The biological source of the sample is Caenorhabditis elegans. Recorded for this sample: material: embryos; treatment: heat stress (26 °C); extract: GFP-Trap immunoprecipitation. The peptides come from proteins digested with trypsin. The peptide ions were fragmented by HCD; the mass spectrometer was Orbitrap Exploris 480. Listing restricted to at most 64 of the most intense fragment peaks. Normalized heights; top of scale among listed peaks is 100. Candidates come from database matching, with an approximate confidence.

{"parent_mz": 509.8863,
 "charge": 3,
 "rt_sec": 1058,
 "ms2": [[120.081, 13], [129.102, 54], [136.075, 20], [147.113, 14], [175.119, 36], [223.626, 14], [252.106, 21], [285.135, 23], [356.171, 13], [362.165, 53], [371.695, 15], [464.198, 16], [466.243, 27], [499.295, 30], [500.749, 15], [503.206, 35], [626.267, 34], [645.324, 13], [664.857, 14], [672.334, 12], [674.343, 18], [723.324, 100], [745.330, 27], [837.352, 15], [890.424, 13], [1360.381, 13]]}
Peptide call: HFAM[Oxidation]STNPC[Carbamidomethyl]YQR (confidence 99%)
Molecular formula: C64H94N20O20S2 | Calculated mass: 1526.6395 Da | Precursor mass error: -1.6 ppm | Bond coverage: 8 of 11 | Observed mass: 1526.637 Da | Residues whose order the peaks leave open: S5-N7, Y10-Q11
Explained peaks:
* 120.08 = immonium F
* 136.08 = immonium Y
* 175.12 = y1
* 252.11 = b4++
* 285.14 = b2
* 356.17 = b3
* 362.17 = y5++
* 464.20 = y11+++
* 466.24 = y3
* 503.21 = b4
* 626.27 = y4
* 723.32 = y5